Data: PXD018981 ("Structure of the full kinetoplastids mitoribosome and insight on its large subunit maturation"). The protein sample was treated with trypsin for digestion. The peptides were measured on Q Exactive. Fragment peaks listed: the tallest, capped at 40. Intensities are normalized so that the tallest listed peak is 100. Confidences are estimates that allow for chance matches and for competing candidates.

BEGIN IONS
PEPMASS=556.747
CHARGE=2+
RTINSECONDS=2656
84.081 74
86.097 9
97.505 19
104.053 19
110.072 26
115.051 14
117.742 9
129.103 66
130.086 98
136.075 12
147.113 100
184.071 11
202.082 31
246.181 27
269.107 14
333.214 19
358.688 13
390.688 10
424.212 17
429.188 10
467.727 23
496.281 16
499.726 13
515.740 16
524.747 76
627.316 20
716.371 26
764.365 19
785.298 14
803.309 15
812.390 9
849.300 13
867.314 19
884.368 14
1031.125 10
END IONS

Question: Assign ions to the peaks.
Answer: 147.11 -> y1 +K; 246.18 -> y2 +V; 333.21 -> y3 +S; 496.28 -> y4 +Y; 627.32 -> y5 +M; 499.73 -> y8^2+ +SM[Oxidation]H; 115.05 -> b2 +GG; 202.08 -> b3 +S; 867.31 -> b8; 129.10 -> y1-18; 130.09 -> y1-17; 467.73 -> y8-64^2+; 184.07 -> b3-18; 849.30 -> b8-18; 524.75 -> parent-64^2+; 269.11 -> int(HM); 84.08 -> imm. K-17; 104.05 -> imm. M; 110.07 -> imm. H; 136.08 -> imm. Y

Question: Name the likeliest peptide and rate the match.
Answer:
* GGSM[Oxidation]HMYSVK - 0.90
* GGSMHM[Oxidation]YSVK - 0.05
Localization is not certain.

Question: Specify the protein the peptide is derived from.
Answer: Pyruvate dehydrogenase E1 component subunit alpha (C3747_2g671, O96865, Trypanosoma cruzi), residues 136 to 145; it is shared, with other genes numbering 3.

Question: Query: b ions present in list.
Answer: b2, b3 and b8.

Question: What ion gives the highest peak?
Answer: The peak at m/z 147.113 is assigned to y1, which represents the last residue (K), charge 1+.

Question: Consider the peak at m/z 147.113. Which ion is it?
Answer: Assignment for m/z 147.113: y1, i.e. the last residue (K), charge 1+.